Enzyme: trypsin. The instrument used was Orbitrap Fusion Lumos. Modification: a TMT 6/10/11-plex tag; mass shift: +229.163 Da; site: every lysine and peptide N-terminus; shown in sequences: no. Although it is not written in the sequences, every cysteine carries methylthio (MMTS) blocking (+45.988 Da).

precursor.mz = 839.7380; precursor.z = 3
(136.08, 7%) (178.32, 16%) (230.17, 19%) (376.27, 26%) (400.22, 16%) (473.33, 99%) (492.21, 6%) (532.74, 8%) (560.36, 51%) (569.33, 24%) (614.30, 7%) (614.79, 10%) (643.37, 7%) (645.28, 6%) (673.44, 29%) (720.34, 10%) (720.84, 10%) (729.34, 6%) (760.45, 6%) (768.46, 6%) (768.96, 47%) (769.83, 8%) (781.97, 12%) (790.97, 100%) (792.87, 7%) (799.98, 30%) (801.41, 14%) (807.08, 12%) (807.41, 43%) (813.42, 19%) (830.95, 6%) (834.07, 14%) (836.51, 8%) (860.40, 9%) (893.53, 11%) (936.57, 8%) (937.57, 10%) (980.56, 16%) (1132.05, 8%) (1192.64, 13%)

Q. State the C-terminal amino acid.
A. K = lysine.

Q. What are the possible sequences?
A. NRS[+79.9663]PNGESSSPDSGYLSPK
Conf.: 90%
Not ruled out: NRSPNGESSS[+79.9663]PDSGYLSPK, probability 5%
These differ only in where the modification sits.

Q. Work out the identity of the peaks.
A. y1 (376.27); y2 (473.33); y3 (560.36); y4 (673.44); y5 (836.51); y6 (893.53); y7 (980.56); y9 (1192.64); b7(2+) (532.74); b3-H3PO4 (569.33); b5-H2O (860.40); b10-H3PO4(2+) (614.30); b12-H3PO4(2+) (720.34); precursor-H3PO4(3+) (807.08); precursor-NH3(3+) (834.07); immonium Y (136.08); whole tag (230.17); b12-H3PO4(2+) M+1 (720.84)